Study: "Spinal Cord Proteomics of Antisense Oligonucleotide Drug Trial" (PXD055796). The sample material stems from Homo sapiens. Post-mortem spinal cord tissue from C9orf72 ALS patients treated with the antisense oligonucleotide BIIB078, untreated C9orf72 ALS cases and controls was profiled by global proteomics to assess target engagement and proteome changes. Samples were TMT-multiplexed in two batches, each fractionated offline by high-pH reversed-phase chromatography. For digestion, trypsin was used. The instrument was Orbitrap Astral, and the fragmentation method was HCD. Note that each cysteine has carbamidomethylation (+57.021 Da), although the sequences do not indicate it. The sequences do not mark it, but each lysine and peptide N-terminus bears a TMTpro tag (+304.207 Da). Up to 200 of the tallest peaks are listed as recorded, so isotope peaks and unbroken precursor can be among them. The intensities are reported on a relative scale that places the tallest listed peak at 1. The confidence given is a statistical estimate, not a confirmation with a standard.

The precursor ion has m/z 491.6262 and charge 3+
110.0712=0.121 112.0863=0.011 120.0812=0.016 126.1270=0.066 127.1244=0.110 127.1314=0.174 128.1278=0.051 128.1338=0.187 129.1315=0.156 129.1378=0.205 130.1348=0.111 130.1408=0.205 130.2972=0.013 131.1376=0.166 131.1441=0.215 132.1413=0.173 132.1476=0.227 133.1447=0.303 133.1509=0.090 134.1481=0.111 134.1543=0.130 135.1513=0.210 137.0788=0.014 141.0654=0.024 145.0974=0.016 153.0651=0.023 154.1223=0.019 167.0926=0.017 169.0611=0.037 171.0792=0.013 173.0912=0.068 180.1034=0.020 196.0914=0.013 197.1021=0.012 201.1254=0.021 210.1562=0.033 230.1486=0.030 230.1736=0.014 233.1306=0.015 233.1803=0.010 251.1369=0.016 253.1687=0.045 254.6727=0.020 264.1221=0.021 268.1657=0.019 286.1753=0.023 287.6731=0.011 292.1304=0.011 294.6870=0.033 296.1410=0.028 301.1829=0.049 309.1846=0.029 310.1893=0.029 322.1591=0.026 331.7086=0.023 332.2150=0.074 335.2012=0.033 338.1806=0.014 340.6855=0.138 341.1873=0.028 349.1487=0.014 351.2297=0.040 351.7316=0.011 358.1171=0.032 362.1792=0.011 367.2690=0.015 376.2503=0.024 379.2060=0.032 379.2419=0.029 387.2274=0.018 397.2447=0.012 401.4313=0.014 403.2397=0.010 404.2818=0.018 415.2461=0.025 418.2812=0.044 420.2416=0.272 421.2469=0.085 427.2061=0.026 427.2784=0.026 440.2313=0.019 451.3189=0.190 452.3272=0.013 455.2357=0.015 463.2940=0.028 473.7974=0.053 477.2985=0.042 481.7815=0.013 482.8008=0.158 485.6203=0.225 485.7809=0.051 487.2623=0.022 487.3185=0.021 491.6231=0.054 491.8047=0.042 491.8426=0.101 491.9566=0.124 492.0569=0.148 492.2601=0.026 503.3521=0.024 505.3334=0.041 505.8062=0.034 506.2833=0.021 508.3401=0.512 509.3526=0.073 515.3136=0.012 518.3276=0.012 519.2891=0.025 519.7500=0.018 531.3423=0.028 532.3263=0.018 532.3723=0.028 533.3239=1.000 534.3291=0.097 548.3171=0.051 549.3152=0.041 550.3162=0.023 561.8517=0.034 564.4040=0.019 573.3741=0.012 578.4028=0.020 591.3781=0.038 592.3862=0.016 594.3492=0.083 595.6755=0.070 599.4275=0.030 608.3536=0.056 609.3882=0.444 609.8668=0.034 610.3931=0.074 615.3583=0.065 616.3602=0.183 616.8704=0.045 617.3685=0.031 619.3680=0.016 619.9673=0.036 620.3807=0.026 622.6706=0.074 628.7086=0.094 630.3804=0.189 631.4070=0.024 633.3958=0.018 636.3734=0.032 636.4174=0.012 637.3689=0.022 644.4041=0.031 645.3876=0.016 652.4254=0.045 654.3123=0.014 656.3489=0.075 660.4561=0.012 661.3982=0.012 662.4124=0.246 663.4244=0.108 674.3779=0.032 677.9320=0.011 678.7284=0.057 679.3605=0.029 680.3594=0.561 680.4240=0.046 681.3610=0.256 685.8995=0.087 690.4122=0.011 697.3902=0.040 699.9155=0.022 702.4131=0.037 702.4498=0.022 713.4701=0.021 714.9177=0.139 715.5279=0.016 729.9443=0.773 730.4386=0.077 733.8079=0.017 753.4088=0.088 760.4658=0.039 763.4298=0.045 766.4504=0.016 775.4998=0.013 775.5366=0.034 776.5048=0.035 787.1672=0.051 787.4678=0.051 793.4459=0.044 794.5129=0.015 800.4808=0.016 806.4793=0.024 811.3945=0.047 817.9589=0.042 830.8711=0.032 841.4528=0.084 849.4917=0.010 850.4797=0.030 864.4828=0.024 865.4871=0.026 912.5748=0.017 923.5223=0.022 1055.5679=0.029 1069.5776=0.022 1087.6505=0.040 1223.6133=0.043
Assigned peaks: 451.32 y(1)+ +K, 508.34 y(2)+ +G, 254.67 y(2)++, 609.39 y(3)+ +T, 680.42 y(4)+ +A, 420.24 b(1)+ +D, 533.32 b(2)+ +I, 680.36 b(3)+ +M[Oxidation], 793.45 b(4)+ +L, 864.48 b(5)+ +A, 591.38 y(3)-H2O+, 662.41 y(4)-H2O+, 331.71 y(4)-H2O++, 775.50 y(5)-H2O+, 923.52 y(6)-NH3+, 515.31 b(2)-H2O+, 616.36 b(3)-CH4SO+, 800.48 b(5)-CH4SO+, 505.33 a(2)+, 485.62 parent-H2O+++, 491.62 parent+++, 145.10 AT-CO internal, 173.09 AT internal, 268.17 LAT-H2O internal, 286.18 LAT internal, 126.13 reporter, 127.12 reporter, 127.13 reporter, 128.13 reporter, 128.13 reporter, 129.13 reporter, 129.14 reporter, 130.13 reporter, 130.14 reporter, 131.14 reporter, 131.14 reporter, 132.14 reporter, 132.15 reporter, 133.14 reporter, 133.15 reporter, 134.15 reporter, 134.15 reporter, 135.15 reporter, 421.25 b(1)+ iso1, 534.33 b(2)+ iso1, 592.39 y(3)-H2O+ iso1, 610.39 y(3)+ iso1, 617.37 b(3)-CH4SO+ iso1, 681.36 b(3)+ iso1, 865.49 b(5)+ iso1
Matches:
  DIM[Oxidation]LATGK	99%
Formula: C52[13C]14H115N11[15N]4O19S; Mass error: +0.2 ppm; Bond coverage: 7 of 7; Protein's organism: Homo sapiens; Precursor neutral mass: 1471.857 Da